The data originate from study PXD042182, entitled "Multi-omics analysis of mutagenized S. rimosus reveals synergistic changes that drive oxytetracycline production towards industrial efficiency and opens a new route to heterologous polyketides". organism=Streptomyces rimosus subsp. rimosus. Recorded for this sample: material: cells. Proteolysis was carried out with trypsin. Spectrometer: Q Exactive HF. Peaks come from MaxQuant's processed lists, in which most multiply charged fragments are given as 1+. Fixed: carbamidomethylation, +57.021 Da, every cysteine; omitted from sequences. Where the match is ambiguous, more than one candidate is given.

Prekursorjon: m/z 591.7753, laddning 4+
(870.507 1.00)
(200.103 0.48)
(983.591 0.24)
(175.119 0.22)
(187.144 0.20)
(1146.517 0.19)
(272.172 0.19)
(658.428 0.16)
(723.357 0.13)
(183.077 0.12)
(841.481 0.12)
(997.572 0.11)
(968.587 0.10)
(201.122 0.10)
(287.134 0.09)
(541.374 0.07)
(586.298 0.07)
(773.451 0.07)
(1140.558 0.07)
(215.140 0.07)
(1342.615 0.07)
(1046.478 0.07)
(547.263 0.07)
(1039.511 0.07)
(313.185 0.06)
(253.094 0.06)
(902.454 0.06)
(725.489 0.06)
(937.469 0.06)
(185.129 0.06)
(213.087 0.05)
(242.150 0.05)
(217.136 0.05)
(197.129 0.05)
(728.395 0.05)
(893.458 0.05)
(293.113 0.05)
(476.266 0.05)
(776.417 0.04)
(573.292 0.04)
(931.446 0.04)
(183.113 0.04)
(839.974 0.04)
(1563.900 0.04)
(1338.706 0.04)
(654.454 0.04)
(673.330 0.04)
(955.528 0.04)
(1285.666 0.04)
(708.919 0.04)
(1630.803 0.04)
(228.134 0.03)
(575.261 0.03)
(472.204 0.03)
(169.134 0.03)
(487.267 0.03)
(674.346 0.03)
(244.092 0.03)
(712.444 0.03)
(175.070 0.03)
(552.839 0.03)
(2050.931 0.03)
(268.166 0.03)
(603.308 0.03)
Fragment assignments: {"a2": 175.070, "y1": 175.119, "y4": 586.298, "y5": 723.357, "y7": 893.458, "y11": 1342.615}
Sequence: DSLFGDHHIYGNDGIHFYTR (90%)
Elemental formula: C107H146N30O32
Monoisotopic mass: 2363.0719 Da
Protein: methylmalonate-semialdehyde dehydrogenase (CoA acylating) (mmsA2, A0ABY3Z6H3)
Precursor neutral mass: 2363.072 Da